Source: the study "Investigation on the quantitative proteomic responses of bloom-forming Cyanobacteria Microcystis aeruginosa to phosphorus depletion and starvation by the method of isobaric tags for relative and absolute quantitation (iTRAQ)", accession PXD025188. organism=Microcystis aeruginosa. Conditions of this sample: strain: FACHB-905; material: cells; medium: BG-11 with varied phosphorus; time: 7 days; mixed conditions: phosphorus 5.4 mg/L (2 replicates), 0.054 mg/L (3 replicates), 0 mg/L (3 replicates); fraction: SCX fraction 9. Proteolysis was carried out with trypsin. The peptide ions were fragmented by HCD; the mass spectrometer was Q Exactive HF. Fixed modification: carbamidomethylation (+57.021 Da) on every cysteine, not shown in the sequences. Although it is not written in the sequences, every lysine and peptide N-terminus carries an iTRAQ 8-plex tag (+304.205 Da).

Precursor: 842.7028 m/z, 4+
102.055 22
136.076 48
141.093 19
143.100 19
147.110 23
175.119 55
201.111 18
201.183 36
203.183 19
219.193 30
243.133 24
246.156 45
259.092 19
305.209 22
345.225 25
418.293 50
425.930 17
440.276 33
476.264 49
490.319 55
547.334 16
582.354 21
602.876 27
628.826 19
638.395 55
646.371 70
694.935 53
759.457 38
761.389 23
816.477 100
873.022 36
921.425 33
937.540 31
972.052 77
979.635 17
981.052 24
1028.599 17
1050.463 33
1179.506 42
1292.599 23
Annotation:
175.119  y1 +R
246.156  y2 +A
345.225  y3 +V
476.264  y4 +M
646.371  y6 +GI
761.389  y7 +D
921.425  y8 +C
1050.463  y9 +E
1179.506  y10 +E
1292.599  y11 +I
418.293  b1 +I
547.334  b2 +E
979.635  b3 +K
490.319  b3^2
602.876  b5^2 +PQ
638.395  b6^2 +A
694.935  b7^2 +I
759.457  b8^2 +E
816.477  b9^2 +N
873.022  b10^2 +L
937.540  b11^2 +E
981.052  b12^2 +S
972.052  b12-18^2
1028.599  b13-18^2
243.133  IE internal
259.092  EE internal
102.055  imm. E
305.209  cleaved tag
Proposed peptides: {"IEKPQAIENLESIIEECDGIMVAR selected as M+2": "99%"}
Modified residues: only the fixed ones
Chemical formula: C131[13C]14H245N37[15N]2O47S2
Monoisotopic mass: 3364.7832 Da
Share of listed intensity explained: 78%
Bonds covered: 21 of 23
From protein: Pyruvate kinase (MAE_55440, B0JGV0)
Residues: 224-247